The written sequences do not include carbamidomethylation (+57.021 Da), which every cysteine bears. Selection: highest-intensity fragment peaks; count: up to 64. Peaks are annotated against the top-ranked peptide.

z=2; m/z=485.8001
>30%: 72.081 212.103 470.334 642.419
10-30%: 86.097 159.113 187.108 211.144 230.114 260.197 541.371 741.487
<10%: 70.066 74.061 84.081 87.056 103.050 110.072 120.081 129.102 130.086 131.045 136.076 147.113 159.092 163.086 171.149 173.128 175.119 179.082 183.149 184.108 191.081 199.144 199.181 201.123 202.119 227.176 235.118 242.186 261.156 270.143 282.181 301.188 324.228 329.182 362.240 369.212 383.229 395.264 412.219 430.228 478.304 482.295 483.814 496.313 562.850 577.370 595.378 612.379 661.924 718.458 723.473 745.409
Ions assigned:
mz,ion
147.113,y1 +K
260.197,y2 +I
470.334,y4 +PI
541.371,y5 +A
642.419,y6 +T
741.487,y7 +V
131.045,b1 +(+43.01)-S
230.114,b2 +V
329.182,b3 +V
430.228,b4 +T
129.102,y1-18
130.086,y1-17
242.186,y2-18
723.473,y7-18
362.240,y7-18^2
212.103,b2-18
412.219,b4-18
103.050,a1
202.119,a2
301.188,a3
171.149,internal VV-28
173.128,internal VT-28
183.149,internal PI-28
199.144,internal VV
199.181,internal II-28
201.123,internal VT
211.144,internal PI
227.176,internal II
270.143,internal TAP
282.181,internal API
324.228,internal PII
369.212,internal VTAP
383.229,internal TAPI
395.264,internal APII
70.066,immonium P
72.081,immonium V
74.061,immonium T
84.081,immonium K-17
86.097,immonium L/I
ID: (+43.01)-SVVTAPIIK
Match probability: 99%
Mods: carbamylation on the N-terminus
Formula: C44H79N11O13
Share of listed intensity explained: 82%
Protein: Nuclear factor related to kappa-B-binding protein (NFRKB, Q6P4R8)
Organism: Homo sapiens
Order taken from the database: P6-I7

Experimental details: The origin of the sample is Homo sapiens. Protease for the digest: trypsin. Note that fragmentation was by HCD.